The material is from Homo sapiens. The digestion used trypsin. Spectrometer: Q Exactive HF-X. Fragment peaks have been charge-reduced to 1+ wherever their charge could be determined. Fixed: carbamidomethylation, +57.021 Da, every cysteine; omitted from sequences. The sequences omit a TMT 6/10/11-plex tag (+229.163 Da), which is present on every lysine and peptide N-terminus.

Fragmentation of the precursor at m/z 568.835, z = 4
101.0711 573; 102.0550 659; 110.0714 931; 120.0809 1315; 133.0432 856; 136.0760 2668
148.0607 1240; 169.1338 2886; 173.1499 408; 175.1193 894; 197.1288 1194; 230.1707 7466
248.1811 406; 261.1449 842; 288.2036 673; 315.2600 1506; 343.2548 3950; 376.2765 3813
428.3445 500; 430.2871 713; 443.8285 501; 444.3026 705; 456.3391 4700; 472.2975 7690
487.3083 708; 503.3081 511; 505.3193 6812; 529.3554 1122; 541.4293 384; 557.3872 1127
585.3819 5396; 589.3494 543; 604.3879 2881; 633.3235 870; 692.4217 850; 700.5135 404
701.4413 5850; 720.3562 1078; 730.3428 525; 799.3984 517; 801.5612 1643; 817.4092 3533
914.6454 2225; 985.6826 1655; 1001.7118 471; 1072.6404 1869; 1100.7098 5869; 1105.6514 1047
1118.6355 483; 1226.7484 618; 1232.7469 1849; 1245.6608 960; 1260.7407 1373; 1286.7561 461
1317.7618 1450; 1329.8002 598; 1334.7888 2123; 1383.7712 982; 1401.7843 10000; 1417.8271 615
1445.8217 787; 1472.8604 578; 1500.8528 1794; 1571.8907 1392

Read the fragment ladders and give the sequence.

Precursor (4+) at m/z 568.835: neutral mass 2271.311 Da.

With water plus a proton (19.018) as the starting point, the y ladder from the C-terminus reads:
y1 376.2765: +357.2587 = K(+229.16)
y2 505.3193: +129.0428 = E
y3 604.3879: +99.0686 = V
y4 701.4413: +97.0534 = P
The last y ion falls 1570.88 short of MH+, which corresponds to a gap (residues unknown)

b series | from N-terminus | start H+ (1.007):
b1 343.2548: +342.2475 = L/I with the terminal +229.16
b2 472.2975: +129.0427 = E
b3 585.3819: +113.0844 = L/I
b 1286.7561: +701.3742 = a gap (residues unknown)
b 1401.7843: +115.0282 = D
b 1500.8528: +99.0685 = V
b 1571.8907: +71.0379 = A

Together the steps give LEL(701.3742 Da)DVAPVEK, with each open stretch written as its mass. L is written for L/I.

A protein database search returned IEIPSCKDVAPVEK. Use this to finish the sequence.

PSC[Carbamidomethyl]K[TMT6plex] accounts for the 701.3742 gap (calc. 701.373).
Its calculated mass is 2271.312 Da, and the precursor gives 2271.311.

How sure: 0.99
Matched peaks: E immonium 102.0550, C(cam) immonium 133.0432, int. PV-CO 169.1338, int. PV 197.1288, whole tag 230.1707, a1 315.2600, b1 343.2548, y1 376.2765, a2 444.3026, b2 472.2975, y2-H2O 487.3083, y2 505.3193, a3 557.3872, b3 585.3819, y3 604.3879, int. CKD 633.3235, y4 701.4413, int. SCKD 720.3562, int. PSCKD 817.4092, b7 1286.7561, b8-H2O 1383.7712, b8 1401.7843, a9 1472.8604, b9 1500.8528, b10 1571.8907